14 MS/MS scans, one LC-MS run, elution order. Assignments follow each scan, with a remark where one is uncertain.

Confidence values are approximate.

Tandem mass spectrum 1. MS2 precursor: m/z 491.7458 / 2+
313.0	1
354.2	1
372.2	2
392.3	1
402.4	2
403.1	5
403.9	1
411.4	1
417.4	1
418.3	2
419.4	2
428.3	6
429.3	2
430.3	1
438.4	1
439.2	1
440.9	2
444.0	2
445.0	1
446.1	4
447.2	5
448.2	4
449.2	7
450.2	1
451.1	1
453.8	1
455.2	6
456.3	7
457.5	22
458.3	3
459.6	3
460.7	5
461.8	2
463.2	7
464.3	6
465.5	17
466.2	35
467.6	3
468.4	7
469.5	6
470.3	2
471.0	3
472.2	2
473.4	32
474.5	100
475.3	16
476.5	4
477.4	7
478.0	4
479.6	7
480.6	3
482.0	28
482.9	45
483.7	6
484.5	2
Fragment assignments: -
Sequence: no reliable match

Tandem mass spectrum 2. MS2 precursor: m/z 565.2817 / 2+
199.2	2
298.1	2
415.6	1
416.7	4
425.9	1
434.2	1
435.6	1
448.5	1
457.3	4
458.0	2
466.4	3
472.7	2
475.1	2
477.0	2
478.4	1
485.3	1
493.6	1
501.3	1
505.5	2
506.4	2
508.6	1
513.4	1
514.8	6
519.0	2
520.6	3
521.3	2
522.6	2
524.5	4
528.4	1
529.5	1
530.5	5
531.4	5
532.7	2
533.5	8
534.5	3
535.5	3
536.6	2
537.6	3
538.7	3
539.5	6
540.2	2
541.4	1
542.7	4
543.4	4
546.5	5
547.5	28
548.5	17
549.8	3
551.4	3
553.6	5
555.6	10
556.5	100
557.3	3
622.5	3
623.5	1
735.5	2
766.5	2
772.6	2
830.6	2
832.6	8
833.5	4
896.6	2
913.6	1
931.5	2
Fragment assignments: -
Sequence: unidentified

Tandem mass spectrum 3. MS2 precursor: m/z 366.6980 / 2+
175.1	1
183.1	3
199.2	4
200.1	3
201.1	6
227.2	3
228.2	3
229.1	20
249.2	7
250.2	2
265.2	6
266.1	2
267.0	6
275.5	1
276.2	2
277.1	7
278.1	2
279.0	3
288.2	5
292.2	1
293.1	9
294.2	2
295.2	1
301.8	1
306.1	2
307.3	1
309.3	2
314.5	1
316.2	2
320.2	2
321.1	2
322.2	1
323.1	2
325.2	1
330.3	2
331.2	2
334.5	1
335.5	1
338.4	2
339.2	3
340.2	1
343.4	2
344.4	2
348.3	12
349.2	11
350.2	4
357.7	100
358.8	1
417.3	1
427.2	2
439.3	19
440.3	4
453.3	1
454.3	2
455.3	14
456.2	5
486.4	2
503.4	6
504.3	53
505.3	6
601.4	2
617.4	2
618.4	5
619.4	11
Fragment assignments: -
Sequence: unidentified

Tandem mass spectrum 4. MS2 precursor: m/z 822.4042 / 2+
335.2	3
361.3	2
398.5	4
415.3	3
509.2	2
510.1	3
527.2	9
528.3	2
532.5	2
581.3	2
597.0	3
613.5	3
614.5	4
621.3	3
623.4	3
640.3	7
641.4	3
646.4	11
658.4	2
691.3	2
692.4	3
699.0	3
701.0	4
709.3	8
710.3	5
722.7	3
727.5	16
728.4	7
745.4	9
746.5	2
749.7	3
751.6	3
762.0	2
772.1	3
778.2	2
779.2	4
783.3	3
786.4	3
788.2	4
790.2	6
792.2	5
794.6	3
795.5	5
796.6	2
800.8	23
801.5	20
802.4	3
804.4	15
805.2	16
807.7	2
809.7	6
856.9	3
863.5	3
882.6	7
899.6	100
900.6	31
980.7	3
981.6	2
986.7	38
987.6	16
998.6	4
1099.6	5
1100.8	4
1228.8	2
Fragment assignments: -
Sequence: no confident match

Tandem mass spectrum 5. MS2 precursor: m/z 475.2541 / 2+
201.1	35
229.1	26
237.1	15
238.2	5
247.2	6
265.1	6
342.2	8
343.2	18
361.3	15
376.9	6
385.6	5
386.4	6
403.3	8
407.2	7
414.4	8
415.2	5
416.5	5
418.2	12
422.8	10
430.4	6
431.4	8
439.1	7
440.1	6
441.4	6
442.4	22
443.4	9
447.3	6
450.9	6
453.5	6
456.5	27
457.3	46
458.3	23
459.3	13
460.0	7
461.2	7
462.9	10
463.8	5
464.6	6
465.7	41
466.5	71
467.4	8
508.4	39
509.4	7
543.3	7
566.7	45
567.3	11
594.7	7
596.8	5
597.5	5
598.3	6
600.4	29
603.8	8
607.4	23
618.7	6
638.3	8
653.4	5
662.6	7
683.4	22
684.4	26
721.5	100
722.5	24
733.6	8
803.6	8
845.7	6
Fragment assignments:
| m/z | ion |
|---|---|
| 407.2 | y3+ +IM(+15.99)K |
| 508.4 | y4+ +T |
| 607.4 | y5+ +V |
| 721.5 | y6+ +N |
| 361.3 | y6++ |
| 418.2 | y7++ +I |
| 229.1 | b2+ +DI |
| 343.2 | b3+ +N |
| 442.4 | b4+ +V |
| 543.3 | b5+ +T |
| 803.6 | b7+ +IM(+15.99) |
| 638.3 | b6-H2O+ |
| 201.1 | a2+ |
| 466.5 | precursor-H2O++ |
| 509.4 | y4+ iso1 |
| 722.5 | y6+ iso1 |
Sequence: DINVTIM(+15.99)K - 0.90
Modifications: oxidation on M7
Intensity explained: 44%

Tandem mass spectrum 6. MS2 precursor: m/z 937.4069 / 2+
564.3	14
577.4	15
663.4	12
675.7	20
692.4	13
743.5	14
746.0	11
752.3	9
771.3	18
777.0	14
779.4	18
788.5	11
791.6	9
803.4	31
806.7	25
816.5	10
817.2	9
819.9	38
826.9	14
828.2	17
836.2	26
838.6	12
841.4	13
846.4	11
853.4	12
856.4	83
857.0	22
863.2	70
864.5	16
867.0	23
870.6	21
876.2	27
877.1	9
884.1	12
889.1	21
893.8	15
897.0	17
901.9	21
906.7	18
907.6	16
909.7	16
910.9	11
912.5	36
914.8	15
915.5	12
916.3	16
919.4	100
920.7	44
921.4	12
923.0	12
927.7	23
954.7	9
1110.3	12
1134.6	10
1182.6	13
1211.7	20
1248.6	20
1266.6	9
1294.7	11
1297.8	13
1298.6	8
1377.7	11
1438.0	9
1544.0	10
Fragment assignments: -
Sequence: no confident match

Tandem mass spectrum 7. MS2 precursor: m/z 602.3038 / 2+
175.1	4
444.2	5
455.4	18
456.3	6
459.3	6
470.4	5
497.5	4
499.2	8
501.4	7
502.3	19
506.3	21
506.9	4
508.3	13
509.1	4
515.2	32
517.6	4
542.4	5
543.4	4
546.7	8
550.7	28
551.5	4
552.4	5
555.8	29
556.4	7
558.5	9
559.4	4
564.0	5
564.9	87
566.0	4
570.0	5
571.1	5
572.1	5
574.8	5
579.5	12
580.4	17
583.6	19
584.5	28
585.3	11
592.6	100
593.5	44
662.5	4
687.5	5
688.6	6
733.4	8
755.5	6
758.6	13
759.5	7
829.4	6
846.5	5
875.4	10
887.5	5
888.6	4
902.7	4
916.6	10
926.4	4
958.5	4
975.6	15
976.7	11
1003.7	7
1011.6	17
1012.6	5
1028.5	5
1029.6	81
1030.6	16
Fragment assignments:
| m/z | ion |
|---|---|
| 583.6 | y6+ |
| 875.4 | y8+ +EY |
| 1003.7 | y9+ +Q |
| 502.3 | y9++ |
| 758.6 | b6+ |
| 916.6 | b8+ +AS |
| 1029.6 | b9+ +I |
| 564.9 | b10++ +V |
| 1011.6 | b9-H2O+ |
| 759.5 | b6+ iso1 |
| 1030.6 | b9+ iso1 |
Sequence: SLQEYHASIVG - 0.99
Modifications: none
Intensity explained: 33%

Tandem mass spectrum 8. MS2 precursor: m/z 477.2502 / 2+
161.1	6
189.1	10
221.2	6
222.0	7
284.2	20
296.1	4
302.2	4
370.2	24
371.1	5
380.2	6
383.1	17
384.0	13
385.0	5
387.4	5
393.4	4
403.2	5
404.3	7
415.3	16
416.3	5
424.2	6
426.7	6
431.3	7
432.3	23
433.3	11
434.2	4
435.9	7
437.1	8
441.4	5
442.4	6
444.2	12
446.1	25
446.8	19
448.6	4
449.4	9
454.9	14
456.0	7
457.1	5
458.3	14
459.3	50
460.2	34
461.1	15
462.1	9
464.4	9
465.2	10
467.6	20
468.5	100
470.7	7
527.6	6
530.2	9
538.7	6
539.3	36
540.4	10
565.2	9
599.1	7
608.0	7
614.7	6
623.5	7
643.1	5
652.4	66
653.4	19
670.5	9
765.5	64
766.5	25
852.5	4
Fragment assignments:
| m/z | ion |
|---|---|
| 424.2 | y3+ +NYK |
| 539.3 | y4+ +D |
| 652.4 | y5+ +L |
| 765.5 | y6+ +L |
| 852.5 | y7+ +S |
| 189.1 | b2+ +TS |
| 302.2 | b3+ +L |
| 415.3 | b4+ +L |
| 284.2 | b3-H2O+ |
| 161.1 | a2+ |
| 468.5 | precursor-H2O++ |
| 416.3 | b4+ iso1 |
| 540.4 | y4+ iso1 |
| 653.4 | y5+ iso1 |
| 766.5 | y6+ iso1 |
Sequence: TSLLDNYK - 0.80

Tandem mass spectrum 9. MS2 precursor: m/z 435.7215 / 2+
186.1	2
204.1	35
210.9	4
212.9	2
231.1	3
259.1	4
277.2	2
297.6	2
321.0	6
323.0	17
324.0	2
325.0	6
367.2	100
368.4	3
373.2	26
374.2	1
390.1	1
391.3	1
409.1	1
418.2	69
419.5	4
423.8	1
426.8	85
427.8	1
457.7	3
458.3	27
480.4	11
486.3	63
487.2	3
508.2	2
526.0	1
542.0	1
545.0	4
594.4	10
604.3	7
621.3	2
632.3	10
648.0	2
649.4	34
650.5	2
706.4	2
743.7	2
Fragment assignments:
| m/z | ion |
|---|---|
| 204.1 | y2+ +GK |
| 367.2 | y3+ +Y |
| 480.4 | y4+ +L |
| 594.4 | y5+ +N |
| 297.6 | y5++ |
| 186.1 | y2-H2O+ |
| 259.1 | b2-H2O+ |
| 373.2 | b3-H2O+ |
| 486.3 | b4-H2O+ |
| 649.4 | b5-H2O+ |
| 706.4 | b6-H2O+ |
| 426.8 | precursor-H2O++ |
| 368.4 | y3+ iso1 |
| 650.5 | b5-H2O+ iso1 |
Sequence: EFNLYGK - 0.80

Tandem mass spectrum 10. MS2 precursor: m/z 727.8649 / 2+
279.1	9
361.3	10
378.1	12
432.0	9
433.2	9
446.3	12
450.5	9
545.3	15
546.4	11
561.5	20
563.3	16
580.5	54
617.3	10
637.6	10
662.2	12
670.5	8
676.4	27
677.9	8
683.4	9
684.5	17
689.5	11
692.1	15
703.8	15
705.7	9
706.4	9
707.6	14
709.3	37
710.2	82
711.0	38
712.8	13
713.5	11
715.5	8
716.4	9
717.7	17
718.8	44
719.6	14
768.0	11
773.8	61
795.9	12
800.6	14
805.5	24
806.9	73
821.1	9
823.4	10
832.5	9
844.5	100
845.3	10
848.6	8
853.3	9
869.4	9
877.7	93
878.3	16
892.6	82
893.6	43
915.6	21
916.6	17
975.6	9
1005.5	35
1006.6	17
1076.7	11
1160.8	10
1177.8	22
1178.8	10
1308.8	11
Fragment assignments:
| m/z | ion |
|---|---|
| 561.5 | y5+ |
| 676.4 | y6+ +D |
| 805.5 | y7+ +E |
| 892.6 | y8+ +S |
| 1005.5 | y9+ +I |
| 1076.7 | y10+ +A |
| 1177.8 | y11+ +T |
| 563.3 | b5+ |
| 1308.8 | b12+ |
| 446.3 | y4-H2O+ |
| 361.3 | b3-H2O+ |
| 718.8 | precursor-H2O++ |
| 893.6 | y8+ iso1 |
| 1006.6 | y9+ iso1 |
| 1178.8 | y11+ iso1 |
Sequence: YNTAISEDPIGFK - 0.95
Modifications: none
Intensity explained: 28%

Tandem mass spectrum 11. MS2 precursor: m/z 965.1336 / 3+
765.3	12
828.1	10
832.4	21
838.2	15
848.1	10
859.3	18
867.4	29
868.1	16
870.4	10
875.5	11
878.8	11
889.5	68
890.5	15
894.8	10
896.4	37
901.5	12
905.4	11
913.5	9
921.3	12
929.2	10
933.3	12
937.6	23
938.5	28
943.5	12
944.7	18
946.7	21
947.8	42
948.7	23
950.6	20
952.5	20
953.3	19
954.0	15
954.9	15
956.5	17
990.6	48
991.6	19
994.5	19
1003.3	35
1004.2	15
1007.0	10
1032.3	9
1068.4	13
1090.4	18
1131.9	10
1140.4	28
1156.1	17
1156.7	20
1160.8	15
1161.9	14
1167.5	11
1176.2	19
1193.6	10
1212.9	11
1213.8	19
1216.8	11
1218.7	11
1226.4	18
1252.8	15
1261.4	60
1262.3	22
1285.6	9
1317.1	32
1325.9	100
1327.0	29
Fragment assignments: -
Sequence: unassigned

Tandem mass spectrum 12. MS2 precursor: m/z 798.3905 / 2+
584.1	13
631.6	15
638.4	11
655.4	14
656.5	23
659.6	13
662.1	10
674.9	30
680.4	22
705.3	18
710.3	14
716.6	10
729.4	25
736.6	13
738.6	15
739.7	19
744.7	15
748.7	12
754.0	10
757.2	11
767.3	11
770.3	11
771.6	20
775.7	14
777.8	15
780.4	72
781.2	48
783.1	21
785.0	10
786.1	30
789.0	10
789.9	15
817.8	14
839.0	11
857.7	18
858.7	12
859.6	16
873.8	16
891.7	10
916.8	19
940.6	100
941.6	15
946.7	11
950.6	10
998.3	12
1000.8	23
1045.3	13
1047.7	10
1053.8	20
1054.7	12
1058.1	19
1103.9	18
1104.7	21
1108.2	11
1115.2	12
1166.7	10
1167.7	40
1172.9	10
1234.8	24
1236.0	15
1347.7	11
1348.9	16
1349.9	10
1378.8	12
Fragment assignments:
| m/z | ion |
|---|---|
| 680.4 | y5+ |
| 940.6 | y7+ +FL |
| 1053.8 | y8+ +I |
| 1167.7 | y9+ +N |
| 656.5 | b6+ |
| 941.6 | y7+ iso1 |
| 1054.7 | y8+ iso1 |
Sequence: TLDVNIFLM(+15.99)DNER - 0.40

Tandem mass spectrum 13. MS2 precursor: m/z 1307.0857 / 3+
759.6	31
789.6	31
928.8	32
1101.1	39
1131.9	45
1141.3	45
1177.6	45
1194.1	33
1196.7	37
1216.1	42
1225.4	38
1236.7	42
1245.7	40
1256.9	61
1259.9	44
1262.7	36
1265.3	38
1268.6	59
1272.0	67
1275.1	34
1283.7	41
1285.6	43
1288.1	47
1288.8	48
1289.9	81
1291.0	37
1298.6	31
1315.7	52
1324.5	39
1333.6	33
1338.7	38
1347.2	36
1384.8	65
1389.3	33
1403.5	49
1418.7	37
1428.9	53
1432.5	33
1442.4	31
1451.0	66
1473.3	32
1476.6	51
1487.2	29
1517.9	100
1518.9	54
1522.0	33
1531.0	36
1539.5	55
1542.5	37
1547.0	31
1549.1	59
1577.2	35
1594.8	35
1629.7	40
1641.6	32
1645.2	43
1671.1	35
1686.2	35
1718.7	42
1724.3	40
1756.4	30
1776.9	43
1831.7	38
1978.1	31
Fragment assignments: -
Sequence: no reliable match

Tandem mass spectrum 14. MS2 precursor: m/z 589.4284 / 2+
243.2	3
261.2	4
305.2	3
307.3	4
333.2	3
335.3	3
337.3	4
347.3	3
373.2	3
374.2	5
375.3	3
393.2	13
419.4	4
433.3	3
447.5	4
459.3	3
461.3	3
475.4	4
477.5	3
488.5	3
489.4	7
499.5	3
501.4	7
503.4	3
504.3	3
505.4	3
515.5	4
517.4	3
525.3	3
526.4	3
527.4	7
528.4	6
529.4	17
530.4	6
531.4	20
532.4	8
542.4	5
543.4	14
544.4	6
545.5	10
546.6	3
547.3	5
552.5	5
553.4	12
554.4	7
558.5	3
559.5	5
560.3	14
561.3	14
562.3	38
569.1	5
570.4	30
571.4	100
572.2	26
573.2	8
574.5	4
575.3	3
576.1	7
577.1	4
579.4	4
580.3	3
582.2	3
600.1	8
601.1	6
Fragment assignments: -
Sequence: not identified

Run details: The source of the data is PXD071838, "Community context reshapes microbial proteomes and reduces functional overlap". Seven gut bacterial species were grown in YCFA medium with wheat straw fiber or fructose as single cultures, pairwise cultures and four-member consortia to test how community partners reshape each species' proteome. Cell pellets and culture supernatants were profiled by GeLC-MS/MS or fractionated shotgun proteomics. Protease used: trypsin. Ion dissociation was performed by CID. Fragment m/z values are accurate only to about 0.5.